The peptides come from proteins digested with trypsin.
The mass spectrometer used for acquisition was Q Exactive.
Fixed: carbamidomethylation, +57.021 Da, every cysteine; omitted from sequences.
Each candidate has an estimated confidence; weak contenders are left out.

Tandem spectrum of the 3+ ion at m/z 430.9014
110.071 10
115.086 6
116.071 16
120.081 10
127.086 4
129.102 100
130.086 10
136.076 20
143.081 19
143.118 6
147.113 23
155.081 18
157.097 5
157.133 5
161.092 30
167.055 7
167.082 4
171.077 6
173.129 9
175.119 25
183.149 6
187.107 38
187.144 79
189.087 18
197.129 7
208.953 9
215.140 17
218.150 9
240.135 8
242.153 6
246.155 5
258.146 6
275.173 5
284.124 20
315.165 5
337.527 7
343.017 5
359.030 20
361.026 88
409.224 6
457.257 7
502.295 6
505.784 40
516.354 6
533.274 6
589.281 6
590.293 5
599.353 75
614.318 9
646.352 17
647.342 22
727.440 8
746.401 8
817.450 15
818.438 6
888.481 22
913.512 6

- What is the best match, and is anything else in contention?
  TSTLAADDKIQK
Match probability: 99%

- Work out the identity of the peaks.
  y1 +K 147.113; y2 +Q 275.173; y4 +KI 516.354; y6 +DD 746.401; y7 +A 817.450; y7^2+ 409.224; y8 +A 888.481; b2 +TS 189.087; y1-H2O 129.102; y1-NH3 130.086; y2-NH3 258.146; b2-H2O 171.077; a2 161.092

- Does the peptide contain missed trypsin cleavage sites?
  1 missed: after K9.